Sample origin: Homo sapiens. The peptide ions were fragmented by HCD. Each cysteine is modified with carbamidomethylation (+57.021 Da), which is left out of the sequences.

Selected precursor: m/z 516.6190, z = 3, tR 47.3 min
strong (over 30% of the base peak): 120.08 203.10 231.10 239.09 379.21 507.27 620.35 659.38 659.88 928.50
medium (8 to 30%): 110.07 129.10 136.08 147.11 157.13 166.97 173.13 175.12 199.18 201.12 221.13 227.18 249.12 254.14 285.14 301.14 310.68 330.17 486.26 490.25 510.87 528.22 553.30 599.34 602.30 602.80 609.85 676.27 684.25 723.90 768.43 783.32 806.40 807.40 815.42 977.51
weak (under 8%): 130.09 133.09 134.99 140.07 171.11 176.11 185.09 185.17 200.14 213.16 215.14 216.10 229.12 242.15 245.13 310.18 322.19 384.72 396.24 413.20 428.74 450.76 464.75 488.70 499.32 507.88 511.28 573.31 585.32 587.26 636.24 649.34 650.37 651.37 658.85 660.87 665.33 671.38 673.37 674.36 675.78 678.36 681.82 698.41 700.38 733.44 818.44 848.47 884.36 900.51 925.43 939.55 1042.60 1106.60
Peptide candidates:
#1 TEVLKEDIIQGFR (prob. 0.99)
PTMs: none
Precursor error: -0.2 ppm
Intensity explained: 60%
Protein match: X-ray repair cross-complementing protein 5 (XRCC5, P13010)
Position in protein: 303-315
Organism: Homo sapiens
Observed mass: 1546.835 Da
Marked peaks:
y1: 175.12
y2: 322.19
y3: 379.21
y4: 507.27
y4^2: 254.14
y5: 620.35
y5^2: 310.68
y6: 733.44
y7: 848.47
y8: 977.51
y9^2: 553.30
y10^2: 609.85
y11^2: 659.38
y12^2: 723.90
b2: 231.10
b3: 330.17
b6: 700.38
b7: 815.42
b8: 928.50
b8^2: 464.75
b10^2: 585.32
y11-18^2: 650.37
b12-18^2: 678.36
a2: 203.10
a8: 900.51
internal VL-28: 185.17
internal II-28: 199.18
internal EV-28: 201.12
internal VL: 213.16
internal II: 227.18
internal EV: 229.12
internal IQ: 242.15
internal LKED: 486.26
imm F: 120.08
y11^2 M+1: 659.88